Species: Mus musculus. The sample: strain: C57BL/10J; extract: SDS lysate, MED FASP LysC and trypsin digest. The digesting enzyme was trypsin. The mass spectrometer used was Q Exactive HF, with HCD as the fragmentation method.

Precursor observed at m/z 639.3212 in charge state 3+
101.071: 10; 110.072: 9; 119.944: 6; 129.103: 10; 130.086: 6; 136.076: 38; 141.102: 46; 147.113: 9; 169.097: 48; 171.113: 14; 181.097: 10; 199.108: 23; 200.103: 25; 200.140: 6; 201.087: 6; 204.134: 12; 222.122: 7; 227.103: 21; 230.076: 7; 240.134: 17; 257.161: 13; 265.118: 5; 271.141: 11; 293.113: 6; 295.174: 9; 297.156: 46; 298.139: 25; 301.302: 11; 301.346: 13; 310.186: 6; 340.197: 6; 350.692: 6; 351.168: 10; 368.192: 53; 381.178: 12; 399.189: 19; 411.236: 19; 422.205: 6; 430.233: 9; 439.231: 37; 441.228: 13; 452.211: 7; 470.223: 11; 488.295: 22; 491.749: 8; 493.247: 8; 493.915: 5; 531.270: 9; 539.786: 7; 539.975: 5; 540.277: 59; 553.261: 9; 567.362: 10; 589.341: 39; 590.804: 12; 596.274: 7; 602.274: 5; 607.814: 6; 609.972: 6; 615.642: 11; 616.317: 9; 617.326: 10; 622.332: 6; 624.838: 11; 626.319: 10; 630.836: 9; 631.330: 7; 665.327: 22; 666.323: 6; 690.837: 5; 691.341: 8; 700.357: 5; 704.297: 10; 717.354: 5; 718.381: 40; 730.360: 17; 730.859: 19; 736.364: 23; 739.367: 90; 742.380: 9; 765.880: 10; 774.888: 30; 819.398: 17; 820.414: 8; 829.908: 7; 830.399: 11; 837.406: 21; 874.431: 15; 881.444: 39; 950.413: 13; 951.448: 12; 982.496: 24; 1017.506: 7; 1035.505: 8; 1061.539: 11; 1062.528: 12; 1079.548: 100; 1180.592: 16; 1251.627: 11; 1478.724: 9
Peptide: APAQAPEATPTYETGQRK, almost certain, 98%
Modifications: none; Formula: C82H130N24O29; Error: -0.9 ppm; Measured neutral mass: 1914.942 Da
Assigned peaks: 101.071 is Q immonium, 129.103 is y1-H2O, 130.086 is y1-NH3, 136.076 is Y immonium, 141.102 is a2, 147.113 is y1, 169.097 is b2, 171.113 is int TP-CO, 181.097 is int TP-H2O, 199.108 is int TP, 200.103 is int AQ, 201.087 is int EA, 222.122 is b3-H2O, 227.103 is int PE, 240.134 is b3, 265.118 is int TY, 271.141 is int AQA, 293.113 is int YE, 295.174 is y5²⁺, 297.156 is int PAQ, 298.139 is int APE, 340.197 is a4, 350.692 is y6-H2O²⁺, 351.168 is b4-NH3, 368.192 is b4, 399.189 is int PEAT, 411.236 is a5, 422.205 is b5-NH3, 439.231 is b5, 441.228 is y7²⁺, 488.295 is y4, 491.749 is y8²⁺, 531.270 is y9-H2O²⁺, 540.277 is y9²⁺, 589.341 is y5, 590.804 is y10²⁺, 615.642 is y17³⁺, 626.319 is y11²⁺, 665.327 is b7, 690.837 is y12²⁺, 691.341 is y12²⁺ isotope, 718.381 is y6, 730.360 is y13-H2O²⁺, 730.859 is y13-NH3²⁺, 736.364 is b8, 739.367 is y13²⁺, 765.880 is y14-H2O²⁺, 774.888 is y14²⁺, 819.398 is b9-H2O, 829.908 is y15-H2O²⁺, 830.399 is y15-NH3²⁺, 837.406 is b9, 874.431 is y16²⁺, 881.444 is y7, 982.496 is y8, 1017.506 is b11-H2O, 1035.505 is b11, 1061.539 is y9-H2O, 1062.528 is y9-NH3, 1079.548 is y9, 1180.592 is y10, 1251.627 is y11